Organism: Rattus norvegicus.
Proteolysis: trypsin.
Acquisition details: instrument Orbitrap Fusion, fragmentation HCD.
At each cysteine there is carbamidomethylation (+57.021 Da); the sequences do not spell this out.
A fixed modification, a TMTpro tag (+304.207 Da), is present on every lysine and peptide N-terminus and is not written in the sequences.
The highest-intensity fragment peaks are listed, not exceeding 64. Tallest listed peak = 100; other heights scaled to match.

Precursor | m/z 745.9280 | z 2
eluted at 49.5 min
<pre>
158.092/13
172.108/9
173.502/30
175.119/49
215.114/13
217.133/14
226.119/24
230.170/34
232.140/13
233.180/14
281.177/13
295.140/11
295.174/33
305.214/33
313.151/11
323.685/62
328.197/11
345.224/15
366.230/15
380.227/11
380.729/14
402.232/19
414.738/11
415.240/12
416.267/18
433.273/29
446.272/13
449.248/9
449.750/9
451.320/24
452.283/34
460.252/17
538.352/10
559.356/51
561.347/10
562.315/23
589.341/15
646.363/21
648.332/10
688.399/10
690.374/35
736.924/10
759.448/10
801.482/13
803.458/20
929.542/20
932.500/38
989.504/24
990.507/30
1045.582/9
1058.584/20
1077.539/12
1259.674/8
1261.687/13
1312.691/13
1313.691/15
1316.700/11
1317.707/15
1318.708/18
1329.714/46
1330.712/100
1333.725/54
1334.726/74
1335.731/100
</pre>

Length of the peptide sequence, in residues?
Its length is 10 residues.

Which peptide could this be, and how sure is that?
QEQLELTLGR (confident, 99%)

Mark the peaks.
- y1-NH3+, 158.092
- y1+, 175.119
- y2-NH3+, 215.114
- y2+, 232.140
- whole tag, 305.214
- y3-NH3+, 328.197
- y3+, 345.224
- b1+, 433.273
- y4+, 446.272
- y5+, 559.356
- b2+, 562.315
- y6+, 688.399
- b3+, 690.374
- prec-H2O++, 736.924
- y7+, 801.482
- b4+, 803.458
- y8+, 929.542
- b5+, 932.500
- b6+, 1045.582
- y9+, 1058.584

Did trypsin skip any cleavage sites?
No.